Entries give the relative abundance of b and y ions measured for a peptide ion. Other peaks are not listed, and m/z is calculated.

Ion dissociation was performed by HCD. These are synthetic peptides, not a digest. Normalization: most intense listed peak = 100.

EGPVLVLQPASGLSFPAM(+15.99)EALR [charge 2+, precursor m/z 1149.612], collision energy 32
175.119 12 y1
284.124 8 b3
359.240 8 y3
383.193 21 b4
496.277 46 b5
595.345 39 b6
708.429 19 b7
803.408 20 y7
836.488 7 b8
950.476 9 y8
1037.508 9 y9
1150.593 34 y10
1294.646 10 y12
1365.683 7 y13
1462.736 100 y14
1590.794 15 y15
1703.879 20 y16

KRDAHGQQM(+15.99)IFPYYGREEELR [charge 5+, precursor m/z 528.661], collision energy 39
175.119 66 y1
265.140 3 b7+++
288.203 67 y2
304.667 7 b5++
307.827 8 b8+++
333.178 4 b6++
356.838 5 b9+++
397.207 29 b7++
400.230 10 b3
417.246 10 y3
444.730 4 y7++
461.236 93 b8++
471.267 4 b4
526.262 25 y8++
534.754 48 b9++
546.288 8 y4
591.296 13 b10++
607.794 19 y9++
656.320 100 y10++
665.348 6 b6
675.331 6 y5
729.854 10 y11++
793.406 9 b7

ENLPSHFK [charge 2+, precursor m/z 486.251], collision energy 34
147.113 7 y1
244.093 55 b2
294.181 18 y2
308.166 22 y5++
357.177 3 b3
364.708 2 y6++
421.730 1 y7++
431.240 21 y3
518.272 23 y4
615.325 100 y5
678.321 1 b6
728.409 12 y6
842.452 2 y7

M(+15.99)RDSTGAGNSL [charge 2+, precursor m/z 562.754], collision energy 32
132.102 28 y1
219.134 77 y2
368.158 13 b7++
497.206 50 b10++
607.250 37 b5
664.272 48 b6
735.309 80 b7
792.331 100 b8
906.373 83 b9
993.405 22 b10